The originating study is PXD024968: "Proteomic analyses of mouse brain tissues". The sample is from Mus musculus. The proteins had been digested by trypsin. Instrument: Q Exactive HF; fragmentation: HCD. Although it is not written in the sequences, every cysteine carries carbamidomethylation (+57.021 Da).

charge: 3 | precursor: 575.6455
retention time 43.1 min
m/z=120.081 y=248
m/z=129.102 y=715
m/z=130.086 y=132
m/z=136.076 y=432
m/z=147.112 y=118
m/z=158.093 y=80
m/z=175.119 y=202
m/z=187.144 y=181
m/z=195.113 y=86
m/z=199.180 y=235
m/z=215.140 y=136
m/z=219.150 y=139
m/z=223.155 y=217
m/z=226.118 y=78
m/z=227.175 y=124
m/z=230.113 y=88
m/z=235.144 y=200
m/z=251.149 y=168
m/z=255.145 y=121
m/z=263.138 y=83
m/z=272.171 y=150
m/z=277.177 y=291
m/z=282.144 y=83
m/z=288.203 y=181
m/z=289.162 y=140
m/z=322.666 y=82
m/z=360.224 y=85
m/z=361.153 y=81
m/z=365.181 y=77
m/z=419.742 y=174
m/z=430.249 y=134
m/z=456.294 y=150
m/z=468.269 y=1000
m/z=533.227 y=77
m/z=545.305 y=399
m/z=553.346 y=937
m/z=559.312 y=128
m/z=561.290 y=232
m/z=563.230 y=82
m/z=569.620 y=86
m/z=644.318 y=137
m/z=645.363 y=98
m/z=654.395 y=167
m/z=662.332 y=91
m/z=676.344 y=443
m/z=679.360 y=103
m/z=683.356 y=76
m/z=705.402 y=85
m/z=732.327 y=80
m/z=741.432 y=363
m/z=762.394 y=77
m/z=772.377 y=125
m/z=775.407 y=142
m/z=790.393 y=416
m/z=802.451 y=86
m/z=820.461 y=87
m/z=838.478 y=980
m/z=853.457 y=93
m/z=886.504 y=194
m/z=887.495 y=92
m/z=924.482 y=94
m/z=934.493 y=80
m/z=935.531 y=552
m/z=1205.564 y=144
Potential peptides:
  KVAMMTQPPSTPALPR	99%
Modified residues: none
Theoretical neutral mass: 1723.9113 Da
Error: +1.9 ppm
Matched intensity: 51%
Identified fragments: 175.119 y1 | 272.171 y2 | 456.294 y4 | 553.346 y5 | 277.177 y5^2+ | 654.395 y6 | 741.432 y7 | 838.478 y8 | 419.742 y8^2+ | 935.531 y9 | 468.269 y9^2+ | 430.249 b4 | 561.290 b5 | 662.332 b6 | 790.393 b7 | 158.093 y1-NH3 | 255.145 y2-NH3 | 820.461 y8-H2O | 322.666 b6-H2O^2+ | 772.377 b7-H2O | 195.113 PP internal | 226.118 QP internal | 230.113 TQ internal | 282.144 PPS internal | 361.153 MTQ internal